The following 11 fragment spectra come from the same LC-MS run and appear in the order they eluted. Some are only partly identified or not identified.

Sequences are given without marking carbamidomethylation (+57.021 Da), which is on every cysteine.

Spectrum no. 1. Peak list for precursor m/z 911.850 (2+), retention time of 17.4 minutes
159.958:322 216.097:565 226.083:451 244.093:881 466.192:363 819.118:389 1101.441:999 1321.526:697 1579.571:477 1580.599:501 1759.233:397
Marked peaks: {"y9": 1101.441, "y11 +GY": 1321.526, "b2 +NE": 244.093, "b2-H2O": 226.083, "a2": 216.097}
Peptide candidates:
1) NEEEGYDDDTYTSER (60%)
2) other (40%)
Measured neutral mass: 1821.685 Da

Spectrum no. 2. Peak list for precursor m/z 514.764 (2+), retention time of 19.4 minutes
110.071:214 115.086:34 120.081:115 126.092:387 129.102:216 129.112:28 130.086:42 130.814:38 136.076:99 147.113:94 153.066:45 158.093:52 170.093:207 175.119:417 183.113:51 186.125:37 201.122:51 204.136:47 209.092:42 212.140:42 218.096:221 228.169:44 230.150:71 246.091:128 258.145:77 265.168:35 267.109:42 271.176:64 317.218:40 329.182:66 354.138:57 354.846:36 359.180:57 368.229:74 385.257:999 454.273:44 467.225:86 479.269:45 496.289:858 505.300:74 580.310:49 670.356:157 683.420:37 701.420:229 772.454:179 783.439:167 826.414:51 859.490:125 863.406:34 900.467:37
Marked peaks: {"y1 +K": 147.113, "y2 +G": 204.136, "y3 +I": 317.218, "y4 +H": 454.273, "y6 +SE": 670.356, "y7 +I": 783.439, "b2 +NM": 246.091, "b3 +I": 359.180, "y1-H2O": 129.102, "y1-NH3": 130.086, "y2-H2O": 186.125, "a2": 218.096, "H immonium": 110.071}
Peptide candidates:
1) NMISEHIGK (99%)
Molecular formula: C43H73N13O14S; Measured neutral mass: 1027.513 Da

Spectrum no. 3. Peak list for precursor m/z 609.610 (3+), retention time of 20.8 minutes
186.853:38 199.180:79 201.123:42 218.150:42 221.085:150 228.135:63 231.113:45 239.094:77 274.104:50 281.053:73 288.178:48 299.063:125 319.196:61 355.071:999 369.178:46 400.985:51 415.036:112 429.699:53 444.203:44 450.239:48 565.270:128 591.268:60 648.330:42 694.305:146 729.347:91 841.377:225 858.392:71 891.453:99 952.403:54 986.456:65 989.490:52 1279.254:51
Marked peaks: {"y2 +AK": 218.150, "y3 +T": 319.196, "y4 +M": 450.239, "y5 +D": 565.270, "y6 +E": 694.305, "y7 +F": 841.377, "b6": 729.347, "b7 +E": 858.392, "b7^2": 429.699, "b8 +Q": 986.456, "y2-NH3": 201.123, "y8-NH3": 952.403}
Peptide candidates:
1) IKEDENEQFEDMTAK (99%)
Molecular formula: C76H119N19O31S; Measured neutral mass: 1825.808 Da

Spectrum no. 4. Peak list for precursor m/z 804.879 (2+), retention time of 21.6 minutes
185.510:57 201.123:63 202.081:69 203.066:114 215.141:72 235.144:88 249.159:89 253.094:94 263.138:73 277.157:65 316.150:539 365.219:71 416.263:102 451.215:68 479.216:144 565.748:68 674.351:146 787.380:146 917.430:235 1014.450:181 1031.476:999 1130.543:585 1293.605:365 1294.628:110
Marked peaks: {"y3 +IQR": 416.263, "y5 +EE": 674.351, "y7 +NE": 917.430, "y8 +N": 1031.476, "y9 +V": 1130.543, "y10 +Y": 1293.605, "b2 +SD": 203.066, "b3 +I": 316.150, "b4 +Y": 479.216, "y8-NH3": 1014.450, "a4": 451.215, "int. YV-CO": 235.144, "int. IY-CO": 249.159, "int. YV": 263.138, "int. IY": 277.157}
Peptide candidates:
1) SDIYVNNEEEIQR (99%)
Molecular formula: C67H105N19O27; Measured neutral mass: 1607.743 Da

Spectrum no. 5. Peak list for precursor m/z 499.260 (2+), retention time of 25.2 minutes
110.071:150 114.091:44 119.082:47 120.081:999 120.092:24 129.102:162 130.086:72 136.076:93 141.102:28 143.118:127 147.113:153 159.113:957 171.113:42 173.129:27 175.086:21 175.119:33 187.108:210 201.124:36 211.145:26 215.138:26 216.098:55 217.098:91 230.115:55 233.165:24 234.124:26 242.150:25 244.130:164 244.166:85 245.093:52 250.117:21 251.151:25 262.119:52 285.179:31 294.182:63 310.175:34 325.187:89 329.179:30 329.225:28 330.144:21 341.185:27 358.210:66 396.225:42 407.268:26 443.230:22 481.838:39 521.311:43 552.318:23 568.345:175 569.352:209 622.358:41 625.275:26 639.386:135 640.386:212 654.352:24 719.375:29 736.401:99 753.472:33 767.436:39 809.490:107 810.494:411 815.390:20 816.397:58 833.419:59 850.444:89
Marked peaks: {"y1 +K": 147.113, "y2 +F": 294.182, "y3 +L": 407.268, "y4 +N": 521.311, "y5 +T": 622.358, "y6 +N": 736.401, "y7 +N": 850.444, "b2 +FN": 262.119, "y1-H2O": 129.102, "y1-NH3": 130.086, "y6-NH3": 719.375, "y7-NH3": 833.419, "b2-NH3": 245.093, "a2": 234.124, "int. NNT": 330.144, "F immonium": 120.081}
Peptide candidates:
1) FNNTNLFK (99%)
Molecular formula: C46H68N12O13; Measured neutral mass: 996.505 Da

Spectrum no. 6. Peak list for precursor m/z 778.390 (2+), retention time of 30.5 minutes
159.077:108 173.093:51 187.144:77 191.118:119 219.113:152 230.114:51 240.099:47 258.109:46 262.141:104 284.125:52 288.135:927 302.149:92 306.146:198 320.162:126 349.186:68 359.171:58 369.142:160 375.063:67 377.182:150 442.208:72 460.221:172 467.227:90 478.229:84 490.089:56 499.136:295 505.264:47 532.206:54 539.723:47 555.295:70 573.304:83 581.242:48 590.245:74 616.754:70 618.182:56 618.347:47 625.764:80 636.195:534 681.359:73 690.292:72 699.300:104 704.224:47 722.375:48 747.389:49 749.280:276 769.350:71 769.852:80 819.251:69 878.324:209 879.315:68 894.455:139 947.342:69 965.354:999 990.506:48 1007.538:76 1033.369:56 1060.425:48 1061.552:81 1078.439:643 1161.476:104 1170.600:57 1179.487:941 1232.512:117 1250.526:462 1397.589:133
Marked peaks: {"y4": 505.264, "y5 +I": 618.347, "y6 +E": 747.389, "y7 +F": 894.455, "y8 +L": 1007.538, "y9 +Y": 1170.600, "b2 +QE": 258.109, "y8-NH3": 990.506, "b2-H2O": 240.099, "b3-NH3": 369.142, "b4-NH3": 532.206, "a2": 230.114}
Peptide candidates:
1) QEQYLFEIQTEK (90%)
Molecular formula: C70H106N16O24; Measured neutral mass: 1554.765 Da

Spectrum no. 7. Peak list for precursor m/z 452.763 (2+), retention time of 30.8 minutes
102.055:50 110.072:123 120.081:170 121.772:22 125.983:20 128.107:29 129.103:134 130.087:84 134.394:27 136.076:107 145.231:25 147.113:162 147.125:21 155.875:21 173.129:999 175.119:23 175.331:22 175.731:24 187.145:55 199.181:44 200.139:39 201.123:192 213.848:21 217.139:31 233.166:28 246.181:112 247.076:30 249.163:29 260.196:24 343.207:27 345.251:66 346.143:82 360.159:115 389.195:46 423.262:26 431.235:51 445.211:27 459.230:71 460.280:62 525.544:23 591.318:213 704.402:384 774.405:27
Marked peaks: {"y1 +K": 147.113, "y2 +V": 246.181, "y3 +V": 345.251, "y4 +D": 460.280, "y5 +M": 591.318, "y6 +I": 704.402, "b2 +SL": 201.123, "y1-H2O": 129.103, "y1-NH3": 130.087, "a2": 173.129, "int. MD": 247.076, "int. MDV": 346.143, "int. IMD": 360.159, "int. MDVV": 445.211, "int. IMDV": 459.230}
Peptide candidates:
1) SLIMDVVK (99%)
Molecular formula: C40H73N9O12S; Measured neutral mass: 903.511 Da

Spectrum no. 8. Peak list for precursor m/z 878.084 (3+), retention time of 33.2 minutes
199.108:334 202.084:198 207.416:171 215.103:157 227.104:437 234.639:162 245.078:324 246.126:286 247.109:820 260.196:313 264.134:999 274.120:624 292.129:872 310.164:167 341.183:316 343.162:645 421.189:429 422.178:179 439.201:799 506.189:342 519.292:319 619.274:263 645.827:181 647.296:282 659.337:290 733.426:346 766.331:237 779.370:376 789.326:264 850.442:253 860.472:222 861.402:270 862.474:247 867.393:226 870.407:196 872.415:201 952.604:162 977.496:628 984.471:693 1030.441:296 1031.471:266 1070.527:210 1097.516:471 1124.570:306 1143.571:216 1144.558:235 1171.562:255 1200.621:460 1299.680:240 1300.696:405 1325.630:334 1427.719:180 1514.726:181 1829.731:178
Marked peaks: {"y2 +LK": 260.196, "y4 +CV": 519.292, "y6 +TL": 733.426, "y7 +E": 862.474, "y8 +D": 977.496, "y9 +F": 1124.570, "y11 +SN": 1325.630, "y17^2": 984.471, "y19^2 +PE": 1097.516, "b2 +QY": 292.129, "b3 +F": 439.201, "b2-H2O": 274.120, "b3-H2O": 421.189, "a2": 264.134, "p-NH3^3": 872.415, "int. PE-CO": 199.108, "int. NS": 202.084, "int. PE": 227.104, "int. DE": 245.078, "int. PDK": 341.183, "int. NFDE": 506.189}
Peptide candidates:
1) QYFPEPDKNSTSNFDETLCVLK (90%)
Molecular formula: C116H174N28O40S; Measured neutral mass: 2631.230 Da

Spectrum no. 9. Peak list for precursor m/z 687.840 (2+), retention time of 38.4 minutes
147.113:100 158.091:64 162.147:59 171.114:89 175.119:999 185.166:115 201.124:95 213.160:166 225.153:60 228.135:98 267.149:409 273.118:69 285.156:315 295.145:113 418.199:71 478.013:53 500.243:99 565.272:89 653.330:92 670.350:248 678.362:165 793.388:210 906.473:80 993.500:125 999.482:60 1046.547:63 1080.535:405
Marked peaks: {"y1 +R": 175.119, "y3 +NE": 418.199, "y4 +F": 565.272, "y5 +L": 678.362, "y6 +D": 793.388, "y7 +L": 906.473, "y8 +S": 993.500, "y9 +S": 1080.535, "b2 +FF": 295.145, "y1-NH3": 158.091, "a2": 267.149, "int. SL": 201.124}
Peptide candidates:
1) FFSSLDLFNER (99%)
Molecular formula: C64H91N15O19; Measured neutral mass: 1373.665 Da

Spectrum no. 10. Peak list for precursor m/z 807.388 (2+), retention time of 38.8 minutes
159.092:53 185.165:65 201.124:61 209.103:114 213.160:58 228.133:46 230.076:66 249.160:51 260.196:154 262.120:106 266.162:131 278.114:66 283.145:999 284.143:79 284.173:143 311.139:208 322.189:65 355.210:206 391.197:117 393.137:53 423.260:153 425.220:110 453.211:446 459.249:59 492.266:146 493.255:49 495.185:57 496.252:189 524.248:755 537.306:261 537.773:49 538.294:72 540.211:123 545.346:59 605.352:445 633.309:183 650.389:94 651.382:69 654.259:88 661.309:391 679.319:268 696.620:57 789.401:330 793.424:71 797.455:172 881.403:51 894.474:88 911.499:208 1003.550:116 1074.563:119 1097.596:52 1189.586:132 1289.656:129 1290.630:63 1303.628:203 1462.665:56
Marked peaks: {"y2 +LK": 260.196, "y3 +Y": 423.260, "y4 +N": 537.306, "y5 +I": 650.389, "y6 +F": 797.455, "y7 +N": 911.499, "y8 +Y": 1074.563, "y9 +D": 1189.586, "y10 +N": 1303.628, "b2 +YF": 311.139, "b4 +ND": 540.211, "y7-NH3": 894.474, "a2": 283.145, "int. INY": 391.197}
Peptide candidates:
1) YFNDYNFINYLK (99%)
Molecular formula: C79H104N16O21; Measured neutral mass: 1612.761 Da

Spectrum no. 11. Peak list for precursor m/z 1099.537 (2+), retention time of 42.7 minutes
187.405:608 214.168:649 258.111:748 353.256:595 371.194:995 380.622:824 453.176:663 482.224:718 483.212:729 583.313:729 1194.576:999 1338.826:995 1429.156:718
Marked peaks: {"y5": 583.313, "y10": 1194.576, "b2 +QE": 258.111, "b3 +L": 371.194, "b4-H2O": 482.224, "b4-NH3": 483.212}
Peptide candidates:
1) QELEIYLDGVEYYFTTSK (60%)
2) other (40%)
Measured neutral mass: 2197.059 Da

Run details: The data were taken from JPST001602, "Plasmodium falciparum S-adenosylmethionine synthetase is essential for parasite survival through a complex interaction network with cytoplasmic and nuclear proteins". For digestion, trypsin was used. Fragmentation method: HCD.